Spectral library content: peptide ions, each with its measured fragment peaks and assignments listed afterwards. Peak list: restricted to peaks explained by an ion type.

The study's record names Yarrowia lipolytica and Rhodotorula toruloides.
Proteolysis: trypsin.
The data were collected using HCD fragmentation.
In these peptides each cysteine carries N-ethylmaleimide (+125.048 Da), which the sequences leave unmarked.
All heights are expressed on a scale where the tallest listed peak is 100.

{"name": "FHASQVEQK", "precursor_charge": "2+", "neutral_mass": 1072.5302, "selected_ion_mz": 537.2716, "ions": {"789.4167": [100, "y7"],"285.1351": [83, "b2"],"463.7411": [56, "y8^2"],"718.3809": [27, "y6"],"147.1125": [15, "y1"],"257.1398": [15, "a2"],"356.1723": [14, "b3"],"129.1015": [14, "y1-H2O"],"275.1716": [10, "y2"],"799.3813": [9, "b7"],"528.2645": [8, "parent-H2O^2"],"404.2187": [7, "y3"],"670.3391": [7, "b6"],"771.4028": [6, "y7-H2O"],"110.0711": [6, "imm. H"],"571.2636": [5, "b5"],"386.2008": [5, "y3-H2O"],"120.0810": [4, "imm. F"],"130.0856": [3, "y1-NH3"]}}
Reliability: near certain

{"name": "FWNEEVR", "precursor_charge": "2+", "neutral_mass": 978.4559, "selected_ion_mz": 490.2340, "ions": {"646.3145": [100, "y5"],"120.0796": [40, "imm. F"],"306.1590": [31, "a2"],"832.3932": [27, "y6"],"334.1536": [17, "b2"],"532.2714": [13, "y4"],"274.1861": [11, "y2"],"175.1173": [9, "y1"],"629.2881": [9, "y5-NH3"],"408.1870": [8, "y6-NH3^2"],"159.0901": [6, "imm. W"],"403.2302": [5, "y3"],"815.3710": [5, "y6-NH3"],"481.2318": [4, "parent-H2O^2"],"416.6975": [2, "y6^2"],"158.0899": [1, "y1-NH3"],"112.0861": [1, "imm. R-NH3"]}}
Reliability: near certain

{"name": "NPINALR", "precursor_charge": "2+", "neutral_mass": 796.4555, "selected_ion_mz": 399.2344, "ions": {"473.2817": [100, "y4"],"175.1178": [50, "y1"],"586.3660": [48, "y5"],"342.2124": [41, "y6^2"],"183.1480": [20, "int(PI-CO)"],"359.2390": [18, "y3"],"288.2018": [14, "y2"],"308.1594": [12, "b3-NH3"],"456.2557": [11, "y4-NH3"],"683.4189": [10, "y6"],"325.1858": [9, "b3"],"195.0753": [8, "b2-NH3"],"184.1068": [8, "a2"],"439.2289": [6, "b4"],"211.1431": [5, "int(PI)"],"307.1751": [5, "b3-H2O"],"212.1018": [4, "b2"],"271.1755": [4, "y2-NH3"],"158.0911": [3, "y1-NH3"],"299.1699": [3, "int(INA)"],"390.2303": [2, "parent-H2O^2"]}}
Reliability: near certain

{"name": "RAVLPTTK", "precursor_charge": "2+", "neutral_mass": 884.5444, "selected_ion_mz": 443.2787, "ions": {"440.2979": [100, "b4"],"434.2740": [91, "parent-H2O^2"],"638.3992": [62, "b6"],"147.1117": [59, "y1"],"129.1012": [56, "y1-H2O"],"248.1595": [53, "y2"],"739.4467": [47, "b7"],"620.3880": [46, "b6-H2O"],"130.0853": [36, "y1-NH3"],"610.4031": [31, "a6"],"711.4509": [26, "a7"],"446.2610": [25, "y4"],"721.4342": [20, "b7-H2O"],"434.7646": [19, "parent-NH3^2"],"412.3026": [19, "a4"],"230.1491": [17, "y2-H2O"],"361.2208": [16, "b7-H2O^2"],"310.6978": [11, "b6-H2O^2"],"327.2110": [11, "b3"],"269.1790": [6, "b5^2"],"729.4443": [6, "y7"],"428.2486": [6, "y4-H2O"],"349.2088": [5, "y3"],"212.1382": [5, "b4-NH3^2"]}}
Reliability: near certain